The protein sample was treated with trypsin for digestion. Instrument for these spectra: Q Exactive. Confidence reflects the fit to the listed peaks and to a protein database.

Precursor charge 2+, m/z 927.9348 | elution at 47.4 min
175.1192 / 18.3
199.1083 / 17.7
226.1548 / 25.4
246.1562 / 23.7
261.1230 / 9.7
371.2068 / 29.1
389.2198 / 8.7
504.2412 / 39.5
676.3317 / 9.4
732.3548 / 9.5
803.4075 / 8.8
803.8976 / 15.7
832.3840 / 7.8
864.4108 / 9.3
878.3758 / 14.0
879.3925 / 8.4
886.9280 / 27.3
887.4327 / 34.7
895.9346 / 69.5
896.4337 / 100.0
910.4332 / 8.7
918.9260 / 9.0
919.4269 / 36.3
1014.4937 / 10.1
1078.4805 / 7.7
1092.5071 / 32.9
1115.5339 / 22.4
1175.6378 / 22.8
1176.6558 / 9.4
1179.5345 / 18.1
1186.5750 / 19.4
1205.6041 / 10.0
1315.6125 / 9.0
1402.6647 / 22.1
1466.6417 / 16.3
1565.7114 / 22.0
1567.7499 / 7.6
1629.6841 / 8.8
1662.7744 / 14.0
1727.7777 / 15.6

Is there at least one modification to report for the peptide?
Yes, this peptide has oxidation on M10.

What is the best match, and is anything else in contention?
KPYSEATAQM[+15.9949]IDEEAR
Probability correct: 95%
Alternatives: nothing close

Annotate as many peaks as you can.
175.1192,y1
246.1562,y2
504.2412,y4
732.3548,y6
879.3925,y7
1078.4805,y9
1179.5345,y10
1466.6417,y13
226.1548,b2
389.2198,b3
676.3317,b6
1115.5339,y10-CH4SO
1186.5750,y11-CH4SO
1315.6125,y12-CH4SO
1565.7114,y14-CH4SO
371.2068,b3-H2O
895.9346,precursor-CH4SO++
918.9260,precursor-H2O++
919.4269,precursor-NH3++
896.4337,precursor-CH4SO++ isotope